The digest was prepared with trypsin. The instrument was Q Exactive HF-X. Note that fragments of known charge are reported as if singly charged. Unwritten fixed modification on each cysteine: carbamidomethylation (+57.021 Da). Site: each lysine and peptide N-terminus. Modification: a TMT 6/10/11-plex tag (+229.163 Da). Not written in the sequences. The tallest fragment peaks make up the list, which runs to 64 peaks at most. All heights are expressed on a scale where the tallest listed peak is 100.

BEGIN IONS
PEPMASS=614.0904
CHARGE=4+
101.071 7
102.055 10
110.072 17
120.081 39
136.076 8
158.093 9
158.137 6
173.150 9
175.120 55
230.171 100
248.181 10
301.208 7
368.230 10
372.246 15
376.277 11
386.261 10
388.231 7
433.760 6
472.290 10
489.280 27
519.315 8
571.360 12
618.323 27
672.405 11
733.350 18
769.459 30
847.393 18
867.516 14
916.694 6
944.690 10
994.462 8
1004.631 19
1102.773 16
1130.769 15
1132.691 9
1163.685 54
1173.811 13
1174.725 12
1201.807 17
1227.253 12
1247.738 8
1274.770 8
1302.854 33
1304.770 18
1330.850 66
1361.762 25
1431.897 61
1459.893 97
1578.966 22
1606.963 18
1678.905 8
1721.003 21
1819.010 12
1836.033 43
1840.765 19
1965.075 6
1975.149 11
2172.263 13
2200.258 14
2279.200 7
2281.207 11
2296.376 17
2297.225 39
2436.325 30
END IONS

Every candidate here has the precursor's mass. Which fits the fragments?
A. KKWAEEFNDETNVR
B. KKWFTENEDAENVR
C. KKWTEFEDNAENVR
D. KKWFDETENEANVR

A, that is, KKWAEEFNDETNVR.

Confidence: 99%
Marked peaks: 175.120 y1, 388.231 y3, 489.280 y4, 618.323 y5, 733.350 y6, 847.393 y7, 994.462 y8, 944.690 b2, 1130.769 b3, 1201.807 b4, 1330.850 b5, 1459.893 b6, 1606.963 b7, 1721.003 b8, 1836.033 b9, 1965.075 b10, 158.093 y1-NH3, 1819.010 b9-NH3, 916.694 a2, 1102.773 a3, 1173.811 a4, 1302.854 a5, 1431.897 a6, 1578.966 a7, 102.055 imm E, 120.081 imm F, 230.171 intact tag